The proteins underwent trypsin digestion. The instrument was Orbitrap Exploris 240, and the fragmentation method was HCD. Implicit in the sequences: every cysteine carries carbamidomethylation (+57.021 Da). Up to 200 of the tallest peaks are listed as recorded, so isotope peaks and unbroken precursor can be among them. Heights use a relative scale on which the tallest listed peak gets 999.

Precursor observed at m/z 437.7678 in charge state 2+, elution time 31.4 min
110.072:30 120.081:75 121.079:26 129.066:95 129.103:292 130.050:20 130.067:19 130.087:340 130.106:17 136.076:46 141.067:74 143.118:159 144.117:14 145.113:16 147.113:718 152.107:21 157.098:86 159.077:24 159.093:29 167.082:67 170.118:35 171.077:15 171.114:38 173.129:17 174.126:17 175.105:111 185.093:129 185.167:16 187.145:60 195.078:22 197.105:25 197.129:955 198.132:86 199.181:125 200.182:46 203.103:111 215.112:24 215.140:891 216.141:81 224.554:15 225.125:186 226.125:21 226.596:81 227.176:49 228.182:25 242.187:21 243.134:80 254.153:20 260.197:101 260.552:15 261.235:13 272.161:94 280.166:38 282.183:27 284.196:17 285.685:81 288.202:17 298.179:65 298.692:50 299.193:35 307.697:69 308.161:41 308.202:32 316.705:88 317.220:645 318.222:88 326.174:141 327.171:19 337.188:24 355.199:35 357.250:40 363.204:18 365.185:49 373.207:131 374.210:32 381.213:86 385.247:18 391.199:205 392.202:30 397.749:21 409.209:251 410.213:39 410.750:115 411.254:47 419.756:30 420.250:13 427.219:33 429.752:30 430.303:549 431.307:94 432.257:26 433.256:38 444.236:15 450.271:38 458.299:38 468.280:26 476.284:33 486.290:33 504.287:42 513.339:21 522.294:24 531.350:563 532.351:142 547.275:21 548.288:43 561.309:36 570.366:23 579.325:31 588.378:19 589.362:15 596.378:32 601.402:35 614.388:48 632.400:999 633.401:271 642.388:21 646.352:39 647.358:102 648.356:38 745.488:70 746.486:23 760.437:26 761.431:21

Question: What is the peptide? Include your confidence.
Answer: ELTTLGIK
Probability correct: 99%
Other possibilities: none

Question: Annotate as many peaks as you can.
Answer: y1-H2O at 129.103, y1-NH3 at 130.087, internal LG-CO at 143.118, y1 at 147.113, internal LG at 171.114, internal TT-H2O at 185.093, internal TT at 203.103, a2 at 215.140, a2 M+1 at 216.141, b2-H2O at 225.125, y2-H2O at 242.187, b2 at 243.134, y2 at 260.197, internal TLG at 272.161, internal LGI at 284.196, y6-H2O(2+) at 307.697, y6(2+) at 316.705, y3 at 317.220, y3 M+1 at 318.222, b3-H2O at 326.174, internal TTLG at 373.207, internal TTLG M+1 at 374.210, internal TLGI at 385.247, b4-H2O at 427.219, y4 at 430.303, y4 M+1 at 431.307, y5-H2O at 513.339, y5 at 531.350, y5 M+1 at 532.351, y6-H2O at 614.388, y6 at 632.400, y6 M+1 at 633.401, y7 at 745.488, y7 M+1 at 746.486

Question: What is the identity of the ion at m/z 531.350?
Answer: It is y5 at m/z 531.350: the last 5 residues (TLGIK), charge 1+.

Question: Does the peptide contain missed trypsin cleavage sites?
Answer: Missed cleavages: none.